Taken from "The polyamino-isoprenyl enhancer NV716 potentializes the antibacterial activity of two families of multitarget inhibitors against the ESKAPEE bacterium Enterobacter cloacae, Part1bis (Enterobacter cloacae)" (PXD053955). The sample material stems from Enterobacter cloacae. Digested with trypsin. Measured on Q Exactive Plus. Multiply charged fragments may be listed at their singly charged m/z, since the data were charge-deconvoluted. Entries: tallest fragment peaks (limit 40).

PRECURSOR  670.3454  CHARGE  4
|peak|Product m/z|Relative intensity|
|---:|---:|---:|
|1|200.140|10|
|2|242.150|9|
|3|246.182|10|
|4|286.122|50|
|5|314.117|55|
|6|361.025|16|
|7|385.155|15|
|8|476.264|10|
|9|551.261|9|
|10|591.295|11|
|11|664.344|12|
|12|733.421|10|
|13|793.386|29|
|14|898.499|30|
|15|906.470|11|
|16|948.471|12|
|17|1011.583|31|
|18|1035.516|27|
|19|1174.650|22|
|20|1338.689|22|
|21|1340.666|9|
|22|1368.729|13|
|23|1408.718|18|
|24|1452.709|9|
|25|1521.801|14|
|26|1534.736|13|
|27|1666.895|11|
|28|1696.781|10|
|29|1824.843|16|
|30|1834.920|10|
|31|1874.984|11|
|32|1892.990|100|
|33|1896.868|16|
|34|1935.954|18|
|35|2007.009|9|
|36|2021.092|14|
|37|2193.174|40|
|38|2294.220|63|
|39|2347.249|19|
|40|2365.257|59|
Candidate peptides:
1. C[Pyro-carbamidomethyl]GIATTAKPENALGHYITDSVHIVK | low
Annotation:
1892.990  y17
2294.220  y21
2365.257  y22
314.117  b3
286.122  a3
2193.174  y20
1011.583  y9
898.499  y8
1174.650  y10
2347.249  y22-H2O
385.155  b4
2021.092  y18
1368.729  y12
1874.984  y17-H2O
1666.895  y15
246.182  y2
200.140  int AK
242.150  int GIA